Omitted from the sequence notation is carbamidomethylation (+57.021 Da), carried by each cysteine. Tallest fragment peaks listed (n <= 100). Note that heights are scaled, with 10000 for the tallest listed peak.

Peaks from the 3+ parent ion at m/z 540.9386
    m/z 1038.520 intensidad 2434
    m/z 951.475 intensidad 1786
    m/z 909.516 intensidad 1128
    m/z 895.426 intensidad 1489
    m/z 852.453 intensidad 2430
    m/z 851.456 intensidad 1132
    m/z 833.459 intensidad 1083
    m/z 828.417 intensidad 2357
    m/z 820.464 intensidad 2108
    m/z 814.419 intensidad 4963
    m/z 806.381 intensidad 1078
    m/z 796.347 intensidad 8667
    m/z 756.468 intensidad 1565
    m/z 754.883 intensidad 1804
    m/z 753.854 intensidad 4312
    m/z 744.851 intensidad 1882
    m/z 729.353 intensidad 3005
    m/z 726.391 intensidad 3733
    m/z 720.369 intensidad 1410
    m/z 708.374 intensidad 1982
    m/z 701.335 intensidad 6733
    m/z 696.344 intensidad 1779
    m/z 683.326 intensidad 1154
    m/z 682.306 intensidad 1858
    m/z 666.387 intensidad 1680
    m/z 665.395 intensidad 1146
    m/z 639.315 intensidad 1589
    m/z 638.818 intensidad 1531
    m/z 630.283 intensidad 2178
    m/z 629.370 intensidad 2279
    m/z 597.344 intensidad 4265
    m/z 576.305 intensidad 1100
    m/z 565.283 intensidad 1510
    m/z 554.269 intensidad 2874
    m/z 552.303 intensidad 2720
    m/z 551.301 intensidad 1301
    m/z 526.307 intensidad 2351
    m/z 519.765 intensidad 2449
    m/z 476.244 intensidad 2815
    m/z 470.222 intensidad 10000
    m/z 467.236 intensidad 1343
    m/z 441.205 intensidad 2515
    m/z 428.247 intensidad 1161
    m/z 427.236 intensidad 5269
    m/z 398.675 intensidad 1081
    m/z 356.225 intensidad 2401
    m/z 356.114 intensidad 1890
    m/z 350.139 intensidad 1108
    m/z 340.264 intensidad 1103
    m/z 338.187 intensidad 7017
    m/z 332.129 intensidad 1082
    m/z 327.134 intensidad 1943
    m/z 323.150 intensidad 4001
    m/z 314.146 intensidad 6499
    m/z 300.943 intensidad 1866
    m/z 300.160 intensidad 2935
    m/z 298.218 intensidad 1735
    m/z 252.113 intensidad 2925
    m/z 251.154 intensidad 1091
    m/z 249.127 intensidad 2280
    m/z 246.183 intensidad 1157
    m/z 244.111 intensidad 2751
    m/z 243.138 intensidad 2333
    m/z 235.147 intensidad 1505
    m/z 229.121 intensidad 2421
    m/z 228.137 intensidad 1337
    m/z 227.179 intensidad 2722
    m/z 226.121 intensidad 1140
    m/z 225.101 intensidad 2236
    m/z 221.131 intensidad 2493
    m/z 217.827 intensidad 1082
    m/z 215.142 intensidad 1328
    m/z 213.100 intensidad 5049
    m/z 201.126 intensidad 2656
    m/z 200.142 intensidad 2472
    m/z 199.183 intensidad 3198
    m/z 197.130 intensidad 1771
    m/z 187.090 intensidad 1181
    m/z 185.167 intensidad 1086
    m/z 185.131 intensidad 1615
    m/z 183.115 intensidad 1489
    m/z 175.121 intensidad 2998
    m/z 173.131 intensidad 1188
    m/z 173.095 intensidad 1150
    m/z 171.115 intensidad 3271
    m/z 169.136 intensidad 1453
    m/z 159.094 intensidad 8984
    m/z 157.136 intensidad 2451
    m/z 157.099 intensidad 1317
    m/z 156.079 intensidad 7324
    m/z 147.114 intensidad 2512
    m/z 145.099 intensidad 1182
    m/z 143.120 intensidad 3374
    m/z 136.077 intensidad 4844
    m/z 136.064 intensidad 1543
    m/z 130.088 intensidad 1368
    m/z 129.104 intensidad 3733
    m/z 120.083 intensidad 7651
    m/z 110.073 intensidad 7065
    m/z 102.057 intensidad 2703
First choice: NHAFPDNVEAVLTGH (very high, 99%)
Molecular formula: C71H105N21O23
Calculated mass: 1619.7692 Da
Precursor error: +15.3 ppm
Cleavages seen: 12 of 14
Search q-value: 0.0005
Protein's organism: Brochothrix thermosphacta
Order taken from the database: N1-H2, P5-D6
Fragment annotation: y(1) (156.08) | y(2) (213.10) | y(3) (314.15) | y(4) (427.24) | y(5) (526.31) | y(6) (597.34) | y(7) (726.39) | y(11)(2+) (576.31) | b(2) (252.11) | b(3) (323.15) | b(4) (470.22) | b(6) (682.31) | b(7) (796.35) | b(7)(2+) (398.68) | b(8) (895.43) | y(7)-18 (708.37) | b(13)-17(2+) (696.34) | int(VEA) (300.16) | int(PDN) (327.13) | E immonium (102.06) | H immonium (110.07) | F immonium (120.08)

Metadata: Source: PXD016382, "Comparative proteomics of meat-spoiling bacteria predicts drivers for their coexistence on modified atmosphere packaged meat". Recorded for this sample: material: bacterial cells; medium: meat simulation medium; time: exponential growth phase. Enzymatic digestion was performed using trypsin. Which instrument and fragmentation? Q Exactive HF-X and HCD.